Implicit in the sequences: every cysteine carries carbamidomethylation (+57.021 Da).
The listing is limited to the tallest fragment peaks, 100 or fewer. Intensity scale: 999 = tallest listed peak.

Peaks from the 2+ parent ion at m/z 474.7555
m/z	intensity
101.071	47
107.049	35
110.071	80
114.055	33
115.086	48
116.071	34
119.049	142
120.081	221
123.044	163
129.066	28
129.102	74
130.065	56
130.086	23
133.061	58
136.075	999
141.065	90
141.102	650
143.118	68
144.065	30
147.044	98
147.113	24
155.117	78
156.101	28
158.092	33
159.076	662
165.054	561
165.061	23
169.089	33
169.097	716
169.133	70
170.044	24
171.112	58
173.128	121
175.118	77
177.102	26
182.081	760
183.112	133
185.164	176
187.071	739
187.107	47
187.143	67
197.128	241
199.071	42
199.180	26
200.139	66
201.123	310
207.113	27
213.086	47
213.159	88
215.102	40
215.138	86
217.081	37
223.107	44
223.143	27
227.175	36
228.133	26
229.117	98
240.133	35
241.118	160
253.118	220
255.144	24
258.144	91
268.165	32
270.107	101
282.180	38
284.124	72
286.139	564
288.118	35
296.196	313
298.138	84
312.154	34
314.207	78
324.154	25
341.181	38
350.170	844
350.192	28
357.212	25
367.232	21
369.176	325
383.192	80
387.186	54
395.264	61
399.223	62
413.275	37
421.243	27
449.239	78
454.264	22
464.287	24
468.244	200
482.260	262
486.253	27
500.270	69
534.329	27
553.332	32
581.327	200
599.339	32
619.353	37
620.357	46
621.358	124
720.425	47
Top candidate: DAVITVPAY [0.99]
Calculated mass: 947.4964 Da
Backbone bonds with an ion: 7 of 8
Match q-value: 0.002
Neutral mass: 947.496 Da
Order not fixed by the main ion series: D1-A2
Peak assignments: 136.08 immonium Y, 141.10 PA-28 internal, 143.12 AV-28 internal, 159.08 a2, 169.10 PA internal, 169.13 VP-28 internal, 171.11 AV internal, 173.13 TV-28 internal, 182.08 y1, 183.11 TV-18 internal, 185.16 VI-28 internal, 187.07 b2, 187.14 IT-28 internal, 197.13 VP internal, 201.12 TV internal, 213.16 VI internal, 215.14 IT internal, 253.12 y2, 258.14 a3, 268.17 VPA internal, 286.14 b3, 296.20 VIT-18 internal, 314.21 VIT internal, 350.17 y3, 399.22 b4, 413.28 VITV internal, 449.24 y4, 482.26 b5-18, 500.27 b5, 581.33 b6-18, 599.34 b6

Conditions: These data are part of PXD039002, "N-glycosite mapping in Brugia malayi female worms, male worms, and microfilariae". Species sampled: Brugia malayi. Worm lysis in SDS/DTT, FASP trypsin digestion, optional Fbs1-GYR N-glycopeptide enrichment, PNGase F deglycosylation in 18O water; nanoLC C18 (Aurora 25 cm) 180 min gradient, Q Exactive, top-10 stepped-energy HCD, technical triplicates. Experimental condition: material: microfilariae; time: microfilariae; treatment: PNGase F deglycosylation in 18O water; extract: total tryptic peptides (no enrichment). The proteins had been digested by trypsin. Setup: Q Exactive, HCD.